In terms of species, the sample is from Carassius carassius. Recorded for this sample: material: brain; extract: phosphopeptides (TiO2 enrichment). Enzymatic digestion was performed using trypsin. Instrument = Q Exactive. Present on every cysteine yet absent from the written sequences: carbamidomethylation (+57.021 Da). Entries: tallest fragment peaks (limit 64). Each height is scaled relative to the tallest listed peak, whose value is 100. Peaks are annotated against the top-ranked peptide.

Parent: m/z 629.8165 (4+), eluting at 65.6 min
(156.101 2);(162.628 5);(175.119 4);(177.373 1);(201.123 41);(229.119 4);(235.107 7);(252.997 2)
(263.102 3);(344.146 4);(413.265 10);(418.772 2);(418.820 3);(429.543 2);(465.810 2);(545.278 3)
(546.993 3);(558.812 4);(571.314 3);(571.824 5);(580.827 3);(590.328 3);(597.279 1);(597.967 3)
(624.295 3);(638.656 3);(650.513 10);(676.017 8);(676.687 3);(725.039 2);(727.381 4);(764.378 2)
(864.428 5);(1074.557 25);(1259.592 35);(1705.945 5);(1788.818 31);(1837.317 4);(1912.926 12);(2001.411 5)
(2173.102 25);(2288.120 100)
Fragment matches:
175.119 → y1
201.123 → a2
229.119 → b2
235.107 → int. DF-CO
263.102 → int. DF
344.146 → b3
676.017 → y17+++
725.039 → y18+++
727.381 → y12++
864.428 → y7
1074.557 → y9
2173.102 → y18
2288.120 → y19
Proposed peptide: DIDFLSEKDHNKPLEEAMTKR
Est. probability: 90%
Also possible: -
Chemical formula: C108H174N30O37S; Precursor mass error: -0.3 ppm; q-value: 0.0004; Neutral mass: 2515.237 Da